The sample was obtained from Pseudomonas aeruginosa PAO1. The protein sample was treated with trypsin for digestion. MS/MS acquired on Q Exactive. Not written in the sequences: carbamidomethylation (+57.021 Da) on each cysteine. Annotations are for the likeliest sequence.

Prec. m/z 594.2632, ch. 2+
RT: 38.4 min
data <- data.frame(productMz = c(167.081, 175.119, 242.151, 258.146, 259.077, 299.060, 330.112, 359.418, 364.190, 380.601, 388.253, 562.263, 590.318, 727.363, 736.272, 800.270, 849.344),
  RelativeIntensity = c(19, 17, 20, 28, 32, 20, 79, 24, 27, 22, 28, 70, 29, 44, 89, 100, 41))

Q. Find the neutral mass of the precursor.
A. 1186.512 Da = 2 × (m/z − 1.00728).

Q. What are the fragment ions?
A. y3 = 388.253 | y5 = 590.318 | y6 = 727.363 | y6²⁺ = 364.190 | b2 = 259.077 | b3 = 330.112 | b7 = 800.270 | y2-NH3 = 258.146 | b7-CH4SO = 736.272 | prec-CH4SO²⁺ = 562.263 | LQ internal = 242.151

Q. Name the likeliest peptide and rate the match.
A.
- [-17.0265]-QM[+15.9949]AMHSDLQK | 0.98

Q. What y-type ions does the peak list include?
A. y3, y5 and y6.

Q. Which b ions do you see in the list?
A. b2, b3 and b7.